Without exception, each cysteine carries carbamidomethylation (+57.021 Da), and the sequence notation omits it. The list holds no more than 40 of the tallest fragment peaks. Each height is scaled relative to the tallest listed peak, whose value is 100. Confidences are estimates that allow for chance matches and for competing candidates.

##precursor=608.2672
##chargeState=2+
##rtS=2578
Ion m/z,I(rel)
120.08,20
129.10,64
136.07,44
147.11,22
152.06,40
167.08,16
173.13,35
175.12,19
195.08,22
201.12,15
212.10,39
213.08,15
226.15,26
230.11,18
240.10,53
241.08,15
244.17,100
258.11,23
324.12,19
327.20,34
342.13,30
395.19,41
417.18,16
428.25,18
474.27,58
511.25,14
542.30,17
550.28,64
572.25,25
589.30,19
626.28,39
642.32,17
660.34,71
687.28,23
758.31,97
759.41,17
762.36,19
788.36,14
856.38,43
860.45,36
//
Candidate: QETVADFT(ph)PK (0.99)
Mods: phosphorylation on T8
Chemical formula: C50H79N12O21P
Matched intensity: 65%
Bond coverage: 6 of 9
Species: Homo sapiens
Precursor neutral mass: 1214.520 Da
Residues the ladder does not order: Q1-E2, T3-V4, F7-T8
Annotated peaks: {"147.11": "y1", "244.17": "y2", "572.25": "y4", "687.28": "y5", "758.31": "y6", "258.11": "b2", "129.10": "y1-H2O", "226.15": "y2-H2O", "327.20": "y3-H3PO4", "474.27": "y4-H3PO4", "589.30": "y5-H3PO4", "660.34": "y6-H3PO4", "759.41": "y7-H3PO4", "860.45": "y8-H3PO4", "240.10": "b2-H2O", "241.08": "b2-NH3", "342.13": "b3-NH3", "511.25": "b5-H2O", "626.28": "b6-H2O", "230.11": "a2", "173.13": "internal TV-CO", "201.12": "internal TV", "120.08": "imm. F"}

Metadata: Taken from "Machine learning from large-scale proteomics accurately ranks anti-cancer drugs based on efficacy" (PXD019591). The sample originates from Homo sapiens. Sample conditions: material: cancer cell line. The enzyme used for digestion was trypsin. The measurements were made on Q Exactive Plus.